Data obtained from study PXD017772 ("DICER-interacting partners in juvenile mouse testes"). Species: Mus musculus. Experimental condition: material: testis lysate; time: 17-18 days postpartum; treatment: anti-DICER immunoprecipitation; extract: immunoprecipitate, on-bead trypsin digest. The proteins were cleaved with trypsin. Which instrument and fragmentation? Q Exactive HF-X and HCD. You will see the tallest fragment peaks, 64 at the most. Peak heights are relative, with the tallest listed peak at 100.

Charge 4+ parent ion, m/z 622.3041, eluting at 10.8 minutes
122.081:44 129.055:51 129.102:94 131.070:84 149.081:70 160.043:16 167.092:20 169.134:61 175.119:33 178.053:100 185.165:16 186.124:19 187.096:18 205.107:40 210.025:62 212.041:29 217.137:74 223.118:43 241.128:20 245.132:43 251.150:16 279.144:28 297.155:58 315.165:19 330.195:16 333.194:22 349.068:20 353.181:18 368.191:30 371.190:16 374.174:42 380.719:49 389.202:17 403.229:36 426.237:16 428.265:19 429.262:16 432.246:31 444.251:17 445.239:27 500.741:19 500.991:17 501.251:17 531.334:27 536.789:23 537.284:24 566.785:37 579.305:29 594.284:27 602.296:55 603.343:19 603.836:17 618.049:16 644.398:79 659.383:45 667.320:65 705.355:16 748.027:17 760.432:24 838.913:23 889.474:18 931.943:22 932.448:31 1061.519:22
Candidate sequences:
  LMELHGEGGSSGKAAGDETGAKVER | secure, 99%
PTMs: none
Matched intensity: 32%
Explained peaks:
175.12	y1
217.14	a2
245.13	b2
330.20	y6++
374.17	b3
380.72	y7++
403.23	y3
445.24	y8++
566.79	y11++
602.30	y12++
618.05	precursor-NH3++++
659.38	y6
667.32	y21+++
748.03	y23+++
760.43	y7
838.91	y18++
889.47	y8
931.94	y20++
932.45	y20++ iso1
1061.52	y10